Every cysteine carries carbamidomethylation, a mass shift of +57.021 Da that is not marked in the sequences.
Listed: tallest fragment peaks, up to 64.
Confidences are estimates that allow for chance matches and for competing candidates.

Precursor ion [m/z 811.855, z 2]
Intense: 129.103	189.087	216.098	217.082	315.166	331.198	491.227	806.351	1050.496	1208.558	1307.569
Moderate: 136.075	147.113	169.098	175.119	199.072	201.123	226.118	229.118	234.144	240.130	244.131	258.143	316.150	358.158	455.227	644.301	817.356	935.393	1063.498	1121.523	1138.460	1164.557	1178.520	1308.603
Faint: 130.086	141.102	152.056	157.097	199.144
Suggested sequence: SEVEDKEWECPSK (confidence 0.99)
Calculated monoisotopic mass: 1621.6930 Da; Matched intensity: 54%; Cleavages seen: 10 of 12; Protein: SAM domain-containing protein (PANT1444_LOCUS18437, A0A7S0HZ11); Protein positions: 93-105; Neutral mass: 1621.695 Da; Residues the ladder does not order: S1-E2, W8-E9
Peak annotations:
ion	m/z
y1+	147.113
y2+	234.144
y3+	331.198
y4+	491.227
y6+	806.351
y7+	935.393
y8+	1063.498
y9+	1178.520
y10+	1307.569
b2+	217.082
b3+	316.150
b7+	817.356
y1-H2O+	129.103
y1-NH3+	130.086
b2-H2O+	199.072
a2+	189.087
internal EV-CO	201.123
internal EV	229.118
internal DK	244.131
internal KE	258.143
internal EVE	358.158

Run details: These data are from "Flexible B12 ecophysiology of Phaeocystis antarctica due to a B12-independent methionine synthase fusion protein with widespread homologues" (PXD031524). Sample origin: Phaeocystis antarctica. Protease used: trypsin. Instrument = Q Exactive.